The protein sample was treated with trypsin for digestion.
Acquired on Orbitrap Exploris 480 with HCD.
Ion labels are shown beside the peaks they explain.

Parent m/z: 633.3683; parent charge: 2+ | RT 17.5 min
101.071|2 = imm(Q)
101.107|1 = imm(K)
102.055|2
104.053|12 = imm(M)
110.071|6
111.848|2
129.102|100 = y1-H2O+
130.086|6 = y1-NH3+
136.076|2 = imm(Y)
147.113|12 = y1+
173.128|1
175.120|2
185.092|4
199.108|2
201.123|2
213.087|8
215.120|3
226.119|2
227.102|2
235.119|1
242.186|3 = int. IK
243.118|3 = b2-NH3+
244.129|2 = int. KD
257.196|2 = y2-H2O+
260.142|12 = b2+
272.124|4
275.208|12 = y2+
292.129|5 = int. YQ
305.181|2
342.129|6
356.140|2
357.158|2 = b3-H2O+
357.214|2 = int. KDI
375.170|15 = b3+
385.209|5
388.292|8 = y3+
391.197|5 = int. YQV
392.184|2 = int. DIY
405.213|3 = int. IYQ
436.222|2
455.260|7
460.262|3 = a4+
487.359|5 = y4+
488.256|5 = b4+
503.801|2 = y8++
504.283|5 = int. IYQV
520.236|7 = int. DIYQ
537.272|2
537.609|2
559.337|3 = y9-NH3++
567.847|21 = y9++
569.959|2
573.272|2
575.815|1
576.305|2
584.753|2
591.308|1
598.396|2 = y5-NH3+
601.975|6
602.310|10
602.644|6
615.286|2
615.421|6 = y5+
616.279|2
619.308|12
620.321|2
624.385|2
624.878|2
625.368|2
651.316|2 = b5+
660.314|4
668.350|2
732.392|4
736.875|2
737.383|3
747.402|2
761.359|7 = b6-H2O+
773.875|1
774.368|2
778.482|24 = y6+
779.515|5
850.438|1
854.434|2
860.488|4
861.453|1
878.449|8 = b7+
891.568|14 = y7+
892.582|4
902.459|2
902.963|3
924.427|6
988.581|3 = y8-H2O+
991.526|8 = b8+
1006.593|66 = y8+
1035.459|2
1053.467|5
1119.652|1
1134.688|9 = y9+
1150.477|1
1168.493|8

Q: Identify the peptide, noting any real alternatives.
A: MKDIYQVIKK
Confidence in the match: almost certain